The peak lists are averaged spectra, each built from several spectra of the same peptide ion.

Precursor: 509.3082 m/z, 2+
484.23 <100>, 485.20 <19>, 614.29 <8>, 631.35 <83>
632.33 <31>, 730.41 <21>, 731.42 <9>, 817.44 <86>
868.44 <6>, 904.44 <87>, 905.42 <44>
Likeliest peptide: ISSVFPVIR (firm)
Molecular formula: C48H80N12O12; Theoretical neutral mass: 1016.6019 Da; Matched intensity: 97%; Backbone bonds with an ion: 4 of 8; Stretches of unproven order: S3-V4, P6-R9
Fragment matches:
484.23	y4
485.20	y4 13C
614.29	y5-17
631.35	y5
632.33	y5 13C
730.41	y6 or b7
817.44	y7
904.44	y8
905.42	y8 13C

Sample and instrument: Sample from Zea mays. Which fragmentation method? HCD. Fragment m/z values are accurate only to about 0.5.